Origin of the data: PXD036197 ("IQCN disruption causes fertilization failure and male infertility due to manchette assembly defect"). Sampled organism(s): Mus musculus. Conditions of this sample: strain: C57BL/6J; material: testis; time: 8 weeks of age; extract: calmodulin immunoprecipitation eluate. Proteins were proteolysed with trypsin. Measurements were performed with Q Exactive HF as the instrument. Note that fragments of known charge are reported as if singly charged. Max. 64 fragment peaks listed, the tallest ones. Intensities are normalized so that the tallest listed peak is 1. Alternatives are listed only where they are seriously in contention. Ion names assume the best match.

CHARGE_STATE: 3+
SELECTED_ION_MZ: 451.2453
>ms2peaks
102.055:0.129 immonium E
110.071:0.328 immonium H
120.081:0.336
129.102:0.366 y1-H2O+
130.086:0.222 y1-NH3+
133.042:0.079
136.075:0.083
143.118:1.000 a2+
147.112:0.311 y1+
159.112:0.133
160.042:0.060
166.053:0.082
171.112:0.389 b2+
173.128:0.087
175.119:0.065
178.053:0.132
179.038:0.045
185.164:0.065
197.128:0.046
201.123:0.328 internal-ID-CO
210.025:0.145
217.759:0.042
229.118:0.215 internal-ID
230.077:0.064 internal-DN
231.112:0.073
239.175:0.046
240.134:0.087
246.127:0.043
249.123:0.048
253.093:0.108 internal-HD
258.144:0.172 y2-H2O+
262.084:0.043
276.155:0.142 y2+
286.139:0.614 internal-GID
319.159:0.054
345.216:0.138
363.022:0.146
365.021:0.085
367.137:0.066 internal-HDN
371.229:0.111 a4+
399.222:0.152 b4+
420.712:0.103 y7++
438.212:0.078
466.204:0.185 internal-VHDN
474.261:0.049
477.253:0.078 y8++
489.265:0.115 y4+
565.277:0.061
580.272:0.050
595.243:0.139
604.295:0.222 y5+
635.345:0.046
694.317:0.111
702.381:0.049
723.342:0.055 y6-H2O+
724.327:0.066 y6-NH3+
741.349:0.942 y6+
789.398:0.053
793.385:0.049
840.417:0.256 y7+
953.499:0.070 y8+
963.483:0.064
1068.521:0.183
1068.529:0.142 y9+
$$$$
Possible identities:
- IGIDLVHDNVEK 99%
Chemical formula: C59H98N16O20
Monoisotopic mass: 1350.7143 Da
Precursor error: -0.2 ppm
Share of listed intensity explained: 69%
Precursor neutral mass: 1350.714 Da